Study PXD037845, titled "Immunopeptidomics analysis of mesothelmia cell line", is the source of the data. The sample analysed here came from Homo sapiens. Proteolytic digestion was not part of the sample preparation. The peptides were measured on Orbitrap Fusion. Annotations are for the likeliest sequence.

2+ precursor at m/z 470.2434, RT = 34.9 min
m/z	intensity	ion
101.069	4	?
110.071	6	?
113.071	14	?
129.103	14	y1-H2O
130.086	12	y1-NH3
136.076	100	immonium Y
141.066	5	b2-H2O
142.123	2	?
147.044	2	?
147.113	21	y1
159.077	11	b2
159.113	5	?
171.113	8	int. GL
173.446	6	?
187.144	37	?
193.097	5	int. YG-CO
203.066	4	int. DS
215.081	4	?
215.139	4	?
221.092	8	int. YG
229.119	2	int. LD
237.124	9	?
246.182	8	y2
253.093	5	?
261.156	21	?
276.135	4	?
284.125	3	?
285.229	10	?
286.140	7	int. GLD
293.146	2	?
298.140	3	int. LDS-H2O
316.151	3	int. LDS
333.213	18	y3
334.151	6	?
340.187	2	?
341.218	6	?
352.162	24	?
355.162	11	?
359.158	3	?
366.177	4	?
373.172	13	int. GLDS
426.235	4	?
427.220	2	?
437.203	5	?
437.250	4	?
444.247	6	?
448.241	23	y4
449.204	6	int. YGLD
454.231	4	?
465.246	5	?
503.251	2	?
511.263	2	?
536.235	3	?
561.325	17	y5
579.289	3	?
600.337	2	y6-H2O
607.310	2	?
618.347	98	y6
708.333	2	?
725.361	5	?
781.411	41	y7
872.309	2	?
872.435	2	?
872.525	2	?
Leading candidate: GTYGLDSVK (confidence 99%)
Formula: C41H66N10O15
Monoisotopic mass: 938.4709 Da
Mass error: +1.4 ppm
Matched intensity: 63%